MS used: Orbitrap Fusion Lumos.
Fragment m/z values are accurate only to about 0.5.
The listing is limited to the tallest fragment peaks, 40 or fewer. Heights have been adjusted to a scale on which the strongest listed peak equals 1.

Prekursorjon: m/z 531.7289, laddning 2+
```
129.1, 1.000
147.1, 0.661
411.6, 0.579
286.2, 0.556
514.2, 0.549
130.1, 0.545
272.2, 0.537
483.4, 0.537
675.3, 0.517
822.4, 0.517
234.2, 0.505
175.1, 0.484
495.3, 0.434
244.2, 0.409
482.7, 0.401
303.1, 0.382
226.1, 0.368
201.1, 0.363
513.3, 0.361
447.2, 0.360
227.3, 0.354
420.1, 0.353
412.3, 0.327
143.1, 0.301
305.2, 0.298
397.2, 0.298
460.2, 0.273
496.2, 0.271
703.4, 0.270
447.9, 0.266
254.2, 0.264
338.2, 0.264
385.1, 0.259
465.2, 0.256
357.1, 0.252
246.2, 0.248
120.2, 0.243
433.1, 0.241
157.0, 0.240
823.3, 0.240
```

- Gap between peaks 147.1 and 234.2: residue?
  The observed gap, 87.1, agrees with the residue mass of serine (S), 87.0.

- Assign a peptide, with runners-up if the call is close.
  AAFS[+79.9663]KDESK 90% or AAFSKDES[+79.9663]K 5%
These differ only in where the modification sits.

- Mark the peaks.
  147.1,y1 +K
234.2,y2 +S
143.1,b2 +AA
129.1,y1-H2O
460.2,y4-H2O
675.3,y6-H3PO4
338.2,y6-H3PO4^2+
822.4,y7-H3PO4
272.2,b3-H2O
244.2,b5-H3PO4^2+
482.7,precursor-H3PO4^2+
120.2,Imm-F
823.3,y7-H3PO4 M+1

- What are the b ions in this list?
  b2.

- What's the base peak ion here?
  m/z 129.1 is assigned as y1-H2O, that is, the last residue (K), charge 1+ after loss of water.

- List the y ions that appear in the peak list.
  y1 and y2.

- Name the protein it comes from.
  Neural cell adhesion molecule 1 (Ncam1, P13595), residues 767 to 775.